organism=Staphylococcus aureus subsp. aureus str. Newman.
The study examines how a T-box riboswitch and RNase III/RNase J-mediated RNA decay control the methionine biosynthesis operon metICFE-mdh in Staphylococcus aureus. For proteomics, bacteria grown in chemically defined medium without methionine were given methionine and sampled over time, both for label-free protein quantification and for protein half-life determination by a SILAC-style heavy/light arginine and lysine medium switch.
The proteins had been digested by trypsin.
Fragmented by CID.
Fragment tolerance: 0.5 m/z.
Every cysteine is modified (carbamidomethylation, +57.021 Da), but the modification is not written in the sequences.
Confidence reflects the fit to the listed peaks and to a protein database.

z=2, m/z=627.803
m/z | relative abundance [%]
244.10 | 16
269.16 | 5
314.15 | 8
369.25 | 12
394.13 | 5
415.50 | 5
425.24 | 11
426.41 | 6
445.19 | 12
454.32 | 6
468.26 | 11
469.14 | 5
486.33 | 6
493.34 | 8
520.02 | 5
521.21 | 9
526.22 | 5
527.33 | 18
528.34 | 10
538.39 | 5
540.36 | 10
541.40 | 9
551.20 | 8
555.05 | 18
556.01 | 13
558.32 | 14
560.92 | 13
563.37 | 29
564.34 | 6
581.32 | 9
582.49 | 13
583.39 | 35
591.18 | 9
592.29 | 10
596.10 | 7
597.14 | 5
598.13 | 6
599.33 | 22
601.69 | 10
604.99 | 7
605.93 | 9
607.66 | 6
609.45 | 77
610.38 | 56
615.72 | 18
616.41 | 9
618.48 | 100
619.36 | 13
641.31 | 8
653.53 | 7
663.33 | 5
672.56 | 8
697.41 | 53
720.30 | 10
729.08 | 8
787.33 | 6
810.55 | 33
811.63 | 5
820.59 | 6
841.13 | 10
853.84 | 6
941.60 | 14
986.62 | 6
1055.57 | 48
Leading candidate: AQNMINDAQNK[+8.0142] (very high, 99%)
Mods: a heavy SILAC label on K11 | Chemical formula: C43[13C]6H83N15[15N]2O19S | Monoisotopic mass: 1253.5914 Da | Share of listed intensity explained: 39% | Backbone bonds with an ion: 8 of 10 | Neutral mass: 1253.591 Da | Order not fixed by the main ion series: A8-Q9, N10-K11
Peak annotations:
| m/z | ion |
|---|---|
| 269.16 | y2 |
| 314.15 | b3 |
| 445.19 | b4 |
| 468.26 | y4 |
| 540.36 | b5-H2O |
| 558.32 | b5 |
| 583.39 | y5 |
| 592.29 | y10++ |
| 618.48 | parent-H2O++ |
| 697.41 | y6 |
| 787.33 | b7 |
| 810.55 | y7 |
| 811.63 | y7 iso1 |
| 941.60 | y8 |
| 986.62 | b9 |
| 1055.57 | y9 |